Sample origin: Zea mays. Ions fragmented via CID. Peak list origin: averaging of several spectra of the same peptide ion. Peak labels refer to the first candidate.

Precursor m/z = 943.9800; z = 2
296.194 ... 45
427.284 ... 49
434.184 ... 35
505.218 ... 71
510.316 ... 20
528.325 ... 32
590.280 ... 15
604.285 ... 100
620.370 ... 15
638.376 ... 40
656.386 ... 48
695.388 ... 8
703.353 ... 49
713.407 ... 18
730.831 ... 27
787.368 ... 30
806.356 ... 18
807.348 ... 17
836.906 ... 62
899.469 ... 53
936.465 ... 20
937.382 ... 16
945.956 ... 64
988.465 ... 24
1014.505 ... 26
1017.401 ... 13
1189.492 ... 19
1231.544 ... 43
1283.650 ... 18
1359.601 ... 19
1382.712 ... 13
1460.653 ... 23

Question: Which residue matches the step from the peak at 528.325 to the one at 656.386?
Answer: It works out to 128.061, which fits glutamine (Q) (residue mass 128.059).

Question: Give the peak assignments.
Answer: 434.18 -> y4, 505.22 -> y5, 604.29 -> y6, 703.35 -> y7, 899.47 -> y9, 1014.51 -> y10, 1231.54 -> y12, 1359.60 -> y13, 1460.65 -> y14, 730.83 -> y14^2, 787.37 -> y15^2, 836.91 -> y16^2, 427.28 -> b4, 528.33 -> b5, 656.39 -> b6, 713.41 -> b7, 988.47 -> b9, 1283.65 -> b12, 1382.71 -> b13, 296.19 -> b3-H2O, 510.32 -> b5-H2O, 638.38 -> b6-H2O, 695.39 -> b7-H2O

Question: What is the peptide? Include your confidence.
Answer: ITVITQGC[+57.0215]DPVVVADDGK
Estimated confidence: confident, 99%
Runners-up: none found

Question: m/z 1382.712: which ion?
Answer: m/z: 1382.712 | Ion: b13 | Description: the first 13 residues (ITVITQGCDPVVV), charge 1+

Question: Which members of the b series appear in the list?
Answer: b4, b5, b6, b7, b9, b12 and b13.

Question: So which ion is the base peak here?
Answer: The ion at m/z 604.285 is y6, corresponding to the last 6 residues (VADDGK), charge 1+.

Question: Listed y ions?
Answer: y4, y5, y6, y7, y9, y10, y12, y13, y14, y15 and y16.